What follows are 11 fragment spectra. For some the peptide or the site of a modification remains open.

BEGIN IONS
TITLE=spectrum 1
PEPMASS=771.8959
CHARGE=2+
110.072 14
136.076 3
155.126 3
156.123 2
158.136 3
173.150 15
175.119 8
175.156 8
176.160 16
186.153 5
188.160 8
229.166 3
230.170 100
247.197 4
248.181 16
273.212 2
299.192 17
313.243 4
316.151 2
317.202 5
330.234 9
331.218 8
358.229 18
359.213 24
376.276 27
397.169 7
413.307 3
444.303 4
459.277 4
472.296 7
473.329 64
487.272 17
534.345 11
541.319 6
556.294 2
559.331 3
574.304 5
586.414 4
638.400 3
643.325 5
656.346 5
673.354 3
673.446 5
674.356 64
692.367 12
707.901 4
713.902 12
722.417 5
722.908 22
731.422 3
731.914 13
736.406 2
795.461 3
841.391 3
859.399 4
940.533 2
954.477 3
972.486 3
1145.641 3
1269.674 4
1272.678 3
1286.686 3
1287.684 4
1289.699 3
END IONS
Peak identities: 230.170 (whole tag), 330.234 (a1), 358.229 (b1), 376.276 (y1), 459.277 (a2), 473.329 (y2), 487.272 (b2), 556.294 (b3-H2O), 574.304 (b3), 586.414 (y3), 643.325 (b4-H3PO4), 673.446 (y4), 722.908 (prec-H3PO4^2), 859.399 (b6-H3PO4), 972.486 (b7-H3PO4)
Peptide call: [TMT6plex]-QESS[Phospho]ESLPK[TMT6plex]
Probability: 0.90
Other possibilities: [TMT6plex]-QES[Phospho]SESLPK[TMT6plex] [0.05]
The fragments leave the site open.
PTMs: a TMT 6/10/11-plex tag on the N-terminus, phosphorylation on S4 and a TMT 6/10/11-plex tag on K9
Molecular formula: C57[13C]8H110N13[15N]2O25P
Precursor error: +1.8 ppm
Bond coverage: 7 of 8
From protein: Activating transcription factor 7-interacting protein 1 (ATF7IP, Q6VMQ6)

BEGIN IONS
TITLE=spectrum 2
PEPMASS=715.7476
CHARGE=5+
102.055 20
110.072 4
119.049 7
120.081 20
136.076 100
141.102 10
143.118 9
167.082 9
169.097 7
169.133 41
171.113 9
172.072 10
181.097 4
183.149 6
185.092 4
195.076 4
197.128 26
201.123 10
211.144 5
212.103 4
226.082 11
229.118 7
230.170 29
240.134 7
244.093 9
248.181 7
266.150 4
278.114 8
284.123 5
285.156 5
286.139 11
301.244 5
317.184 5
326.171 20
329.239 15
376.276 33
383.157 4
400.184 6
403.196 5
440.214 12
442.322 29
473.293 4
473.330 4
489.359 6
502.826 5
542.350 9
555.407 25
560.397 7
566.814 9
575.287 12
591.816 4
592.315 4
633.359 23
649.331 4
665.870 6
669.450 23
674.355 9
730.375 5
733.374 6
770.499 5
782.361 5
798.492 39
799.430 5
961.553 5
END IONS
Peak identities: no ion series assigned
Peptide call: not identified

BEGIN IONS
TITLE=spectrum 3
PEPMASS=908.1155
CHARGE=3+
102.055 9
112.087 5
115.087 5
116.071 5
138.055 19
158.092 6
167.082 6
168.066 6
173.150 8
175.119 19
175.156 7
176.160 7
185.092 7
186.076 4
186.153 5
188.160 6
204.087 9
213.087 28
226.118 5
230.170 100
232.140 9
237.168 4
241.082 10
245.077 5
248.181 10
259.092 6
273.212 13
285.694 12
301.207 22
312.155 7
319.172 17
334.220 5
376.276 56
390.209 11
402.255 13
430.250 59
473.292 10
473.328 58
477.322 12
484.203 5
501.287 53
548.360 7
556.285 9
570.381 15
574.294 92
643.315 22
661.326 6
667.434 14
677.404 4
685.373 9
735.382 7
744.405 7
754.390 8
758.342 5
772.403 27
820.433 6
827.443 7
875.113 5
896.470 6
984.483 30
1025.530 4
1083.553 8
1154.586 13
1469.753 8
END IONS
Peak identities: no ion series assigned
Peptide call: unidentified

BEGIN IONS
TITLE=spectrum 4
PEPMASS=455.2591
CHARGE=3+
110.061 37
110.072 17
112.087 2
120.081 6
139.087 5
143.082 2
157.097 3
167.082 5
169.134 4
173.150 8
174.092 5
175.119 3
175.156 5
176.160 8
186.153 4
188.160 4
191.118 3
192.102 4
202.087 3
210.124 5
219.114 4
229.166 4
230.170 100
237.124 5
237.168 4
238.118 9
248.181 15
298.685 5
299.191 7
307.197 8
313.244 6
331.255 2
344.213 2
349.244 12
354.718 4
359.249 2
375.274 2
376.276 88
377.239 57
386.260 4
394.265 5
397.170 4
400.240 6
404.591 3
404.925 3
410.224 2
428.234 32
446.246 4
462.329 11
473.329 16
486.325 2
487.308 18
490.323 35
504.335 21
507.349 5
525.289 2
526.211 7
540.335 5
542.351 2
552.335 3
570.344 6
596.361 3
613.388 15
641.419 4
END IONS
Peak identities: 110.072 (immonium H), 230.170 (whole tag), 359.249 (y1-NH3), 376.276 (y1), 397.170 (b1), 486.325 (y2-H2O), 487.308 (y2-NH3), 504.335 (y2)
Peptide call: [TMT6plex]-S[Phospho]LVNHQK[TMT6plex]
Probability: 0.65
Other possibilities: [TMT6plex]-FANNPSQK[TMT6plex] [0.05]; something else [0.30]
More than one peptide fits the precursor and some of the fragments.

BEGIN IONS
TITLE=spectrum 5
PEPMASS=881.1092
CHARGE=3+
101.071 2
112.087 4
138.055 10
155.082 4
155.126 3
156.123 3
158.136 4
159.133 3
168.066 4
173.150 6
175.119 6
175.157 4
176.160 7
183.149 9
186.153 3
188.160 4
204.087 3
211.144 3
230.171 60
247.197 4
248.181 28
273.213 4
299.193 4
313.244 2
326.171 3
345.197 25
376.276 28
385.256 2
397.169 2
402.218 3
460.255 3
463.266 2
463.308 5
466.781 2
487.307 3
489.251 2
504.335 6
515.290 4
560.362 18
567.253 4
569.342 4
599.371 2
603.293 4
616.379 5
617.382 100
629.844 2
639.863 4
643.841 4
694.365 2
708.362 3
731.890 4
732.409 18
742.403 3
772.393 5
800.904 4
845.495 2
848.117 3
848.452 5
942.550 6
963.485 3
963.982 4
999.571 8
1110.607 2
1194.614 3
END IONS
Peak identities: no ion series assigned
Peptide call: unknown

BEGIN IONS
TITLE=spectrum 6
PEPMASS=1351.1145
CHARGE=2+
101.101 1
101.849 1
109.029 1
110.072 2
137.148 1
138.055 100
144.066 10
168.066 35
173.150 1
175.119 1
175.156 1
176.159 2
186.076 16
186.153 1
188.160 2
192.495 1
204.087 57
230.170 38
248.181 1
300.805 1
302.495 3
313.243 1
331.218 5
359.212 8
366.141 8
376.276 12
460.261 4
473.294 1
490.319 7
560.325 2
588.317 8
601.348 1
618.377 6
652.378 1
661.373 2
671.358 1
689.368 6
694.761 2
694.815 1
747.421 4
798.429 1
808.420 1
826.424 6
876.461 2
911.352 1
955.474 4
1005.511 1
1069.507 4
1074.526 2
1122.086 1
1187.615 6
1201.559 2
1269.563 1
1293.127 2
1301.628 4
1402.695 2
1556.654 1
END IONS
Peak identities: no ion series assigned
Peptide call: none found

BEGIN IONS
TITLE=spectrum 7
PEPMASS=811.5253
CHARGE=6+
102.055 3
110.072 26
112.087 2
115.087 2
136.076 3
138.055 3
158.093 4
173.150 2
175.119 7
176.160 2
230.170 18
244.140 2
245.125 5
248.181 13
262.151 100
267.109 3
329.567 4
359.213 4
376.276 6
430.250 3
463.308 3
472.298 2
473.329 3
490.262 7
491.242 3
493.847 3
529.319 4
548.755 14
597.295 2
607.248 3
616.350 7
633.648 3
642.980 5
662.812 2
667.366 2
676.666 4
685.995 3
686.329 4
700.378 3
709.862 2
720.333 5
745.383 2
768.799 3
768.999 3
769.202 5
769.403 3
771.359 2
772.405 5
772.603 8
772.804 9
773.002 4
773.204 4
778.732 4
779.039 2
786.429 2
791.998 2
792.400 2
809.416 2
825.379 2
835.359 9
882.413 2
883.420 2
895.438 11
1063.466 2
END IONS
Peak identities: no ion series assigned
Peptide call: unidentified

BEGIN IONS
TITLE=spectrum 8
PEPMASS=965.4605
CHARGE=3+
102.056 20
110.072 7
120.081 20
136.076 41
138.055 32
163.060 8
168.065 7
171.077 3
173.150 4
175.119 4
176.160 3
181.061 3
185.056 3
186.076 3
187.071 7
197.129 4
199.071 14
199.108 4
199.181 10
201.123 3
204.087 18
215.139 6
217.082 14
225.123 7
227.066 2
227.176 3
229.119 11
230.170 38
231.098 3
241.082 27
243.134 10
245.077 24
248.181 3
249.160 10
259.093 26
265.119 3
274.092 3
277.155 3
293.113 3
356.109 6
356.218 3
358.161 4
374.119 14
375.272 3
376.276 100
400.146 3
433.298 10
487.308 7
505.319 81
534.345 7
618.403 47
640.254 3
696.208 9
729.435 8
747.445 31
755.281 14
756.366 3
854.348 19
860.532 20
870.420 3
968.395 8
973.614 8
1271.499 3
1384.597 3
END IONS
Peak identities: 102.056 (immonium E), 136.076 (immonium Y), 199.071 (SE-H2O internal), 199.181 (LI-CO internal), 201.123 (LD-CO internal), 215.139 (EL-CO internal), 217.082 (SE internal), 225.123 (EL-H2O internal), 227.066 (ED-H2O internal), 227.176 (LI internal), 229.119 (LD internal), 230.170 (whole tag), 231.098 (EE-CO internal), 241.082 (EE-H2O internal), 243.134 (EL internal), 245.077 (ED internal), 249.160 (YL-CO internal), 259.093 (EE internal), 265.119 (EY-CO internal), 277.155 (YL internal), 293.113 (EY internal), 356.109 (DEE-H2O internal), 356.218 (LIE internal), 358.161 (ELD internal), 374.119 (DEE internal), 376.276 (y1), 487.308 (y6^2), 505.319 (y2), 618.403 (y3), 640.254 (b3), 729.435 (y4-H2O), 747.445 (y4), 755.281 (b4), 756.366 (b5-H3PO4), 854.348 (b5), 860.532 (y5), 870.420 (b6-H3PO4), 968.395 (b6), 973.614 (y6), 1271.499 (b9)
Peptide call: [TMT6plex]-S[Phospho]NEDVNSSELDEEYLIELEK[TMT6plex] selected as M+1
Probability: 0.99
PTMs: a TMT 6/10/11-plex tag on the N-terminus, phosphorylation on S1 and a TMT 6/10/11-plex tag on K20
Molecular formula: C115[13C]8H196N25[15N]2O50P
Bond coverage: 11 of 19
From protein: Tetratricopeptide repeat protein 1 (TTC1, Q99614)

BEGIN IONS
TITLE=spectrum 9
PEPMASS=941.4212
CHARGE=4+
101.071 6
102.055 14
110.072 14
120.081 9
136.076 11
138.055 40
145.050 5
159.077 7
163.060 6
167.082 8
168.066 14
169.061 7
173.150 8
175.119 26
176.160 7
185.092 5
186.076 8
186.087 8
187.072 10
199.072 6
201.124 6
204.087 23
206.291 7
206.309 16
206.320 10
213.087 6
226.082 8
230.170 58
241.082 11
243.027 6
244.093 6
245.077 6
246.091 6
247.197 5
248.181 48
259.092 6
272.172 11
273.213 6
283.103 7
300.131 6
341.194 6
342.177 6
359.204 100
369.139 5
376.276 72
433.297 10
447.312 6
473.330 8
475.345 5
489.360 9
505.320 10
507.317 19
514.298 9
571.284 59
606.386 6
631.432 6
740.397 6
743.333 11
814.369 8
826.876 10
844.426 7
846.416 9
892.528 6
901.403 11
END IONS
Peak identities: no ion series assigned
Peptide call: unidentified

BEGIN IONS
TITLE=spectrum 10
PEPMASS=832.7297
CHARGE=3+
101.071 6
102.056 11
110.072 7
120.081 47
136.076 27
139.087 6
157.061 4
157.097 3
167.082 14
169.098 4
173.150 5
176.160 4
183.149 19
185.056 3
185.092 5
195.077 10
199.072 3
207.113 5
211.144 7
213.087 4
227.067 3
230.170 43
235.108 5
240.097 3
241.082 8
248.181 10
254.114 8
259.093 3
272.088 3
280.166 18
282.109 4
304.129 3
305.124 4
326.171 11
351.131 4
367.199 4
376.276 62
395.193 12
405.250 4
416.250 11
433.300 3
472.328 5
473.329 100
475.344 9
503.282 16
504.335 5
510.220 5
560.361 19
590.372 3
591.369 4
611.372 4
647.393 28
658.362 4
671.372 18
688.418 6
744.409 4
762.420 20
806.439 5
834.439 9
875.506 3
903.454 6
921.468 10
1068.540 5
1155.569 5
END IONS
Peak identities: 120.081 (immonium F), 136.076 (immonium Y), 157.097 (SP-CO internal), 167.082 (SP-H2O internal), 169.098 (PA internal), 183.149 (PL-CO internal), 185.092 (SP internal), 207.113 (AY-CO internal), 211.144 (PL internal), 230.170 (whole tag), 235.108 (AY internal), 326.171 (PLD internal), 376.276 (y1), 416.250 (b1), 473.329 (y2), 503.282 (b2), 560.361 (y3), 647.393 (y4), 671.372 (b4), 744.409 (y5-H2O), 762.420 (y5), 806.439 (a5), 834.439 (b5), 875.506 (y6), 903.454 (b6-H2O), 921.468 (b6), 1068.540 (b7), 1155.569 (b8)
Peptide call: [TMT6plex]-WSPAYSFSSDS[Phospho]PLDSSPK[TMT6plex]
Probability: 0.80
Other possibilities: [TMT6plex]-WSPAYSFSS[Phospho]DSPLDSSPK[TMT6plex] [0.15]
The fragments leave the site open.
From protein: Diacylglycerol lipase-beta (DAGLB, Q8NCG7)

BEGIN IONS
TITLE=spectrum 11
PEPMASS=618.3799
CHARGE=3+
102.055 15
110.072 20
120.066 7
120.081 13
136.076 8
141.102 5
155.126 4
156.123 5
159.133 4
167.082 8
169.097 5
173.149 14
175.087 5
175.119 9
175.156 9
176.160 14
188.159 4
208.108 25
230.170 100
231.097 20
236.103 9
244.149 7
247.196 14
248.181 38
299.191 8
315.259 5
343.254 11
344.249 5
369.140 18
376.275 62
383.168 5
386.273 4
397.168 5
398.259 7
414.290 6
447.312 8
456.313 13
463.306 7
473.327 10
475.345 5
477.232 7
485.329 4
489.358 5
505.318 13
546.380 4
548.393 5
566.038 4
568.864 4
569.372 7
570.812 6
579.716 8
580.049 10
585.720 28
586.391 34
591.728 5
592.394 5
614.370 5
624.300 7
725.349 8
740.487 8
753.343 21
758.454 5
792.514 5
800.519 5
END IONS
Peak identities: no ion series assigned
Peptide call: none found

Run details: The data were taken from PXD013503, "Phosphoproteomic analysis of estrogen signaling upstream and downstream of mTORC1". Source species: Homo sapiens. The study examines how estrogen signaling in breast cancer cells acts upstream and downstream of mTORC1 by comparing phosphoproteomes of cells treated with estrogen alone or with estrogen plus the mTOR inhibitor rapamycin. The samples were TMT-labelled and pooled, and each run holds all conditions mixed. Spectrometer: Q Exactive.